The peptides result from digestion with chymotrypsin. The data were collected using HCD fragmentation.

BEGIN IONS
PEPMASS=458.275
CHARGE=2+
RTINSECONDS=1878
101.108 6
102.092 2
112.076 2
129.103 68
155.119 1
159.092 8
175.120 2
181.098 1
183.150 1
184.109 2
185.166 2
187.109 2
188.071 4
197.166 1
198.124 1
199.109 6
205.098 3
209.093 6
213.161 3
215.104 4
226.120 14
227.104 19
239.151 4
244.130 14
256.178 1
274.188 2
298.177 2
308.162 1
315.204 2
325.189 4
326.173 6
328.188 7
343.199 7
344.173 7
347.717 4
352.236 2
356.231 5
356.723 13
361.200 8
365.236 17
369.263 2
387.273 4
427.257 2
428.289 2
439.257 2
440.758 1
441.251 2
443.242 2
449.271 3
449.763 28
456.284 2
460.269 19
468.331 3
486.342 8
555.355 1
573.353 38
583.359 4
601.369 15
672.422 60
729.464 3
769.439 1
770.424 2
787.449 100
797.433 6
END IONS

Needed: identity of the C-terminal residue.
Tryptophan, symbol W.

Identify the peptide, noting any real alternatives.
#1 KDVLVRW (prob. 99%)

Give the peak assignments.
787.45 y6 | 672.42 y5 | 573.35 y4 | 449.76 precursor-17^2 | 227.10 b2-17 | 460.27 y3 | 226.12 b2-18 | 244.13 b2 | 361.20 y2 | 159.09 Imm-W | 344.17 y2-17 | 328.19 int. DVL | 343.20 b3 | 326.17 b3-17 | 101.11 a1 | 356.23 b6^2 | 325.19 b3-18 | 215.10 int. DV | 347.72 b6-17^2 | 449.27 precursor-18^2 | 213.16 int. VL | 205.10 y1 | 468.33 int. VLVR | 443.24 y3-17 | 315.20 a3 | 456.28 b4 | 185.17 int. VL-28 | 187.11 int. DV-28 | 427.26 int. DVLV | 428.29 a4 | 770.42 y6-17 | 369.26 int. LVR | 439.26 b4-17 | 555.36 b5 | 256.18 int. VR | 769.44 y6-18

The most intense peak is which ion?
m/z 787.449 represents y6, namely the last 6 residues (DVLVRW), charge 1+.

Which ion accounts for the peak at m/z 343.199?
Assignment for m/z 343.199: b3, i.e. the first 3 residues (KDV), charge 1+.

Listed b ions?
b2, b3, b4, b5 and b6.

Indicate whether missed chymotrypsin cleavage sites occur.
Yes: after L4 (1 in all).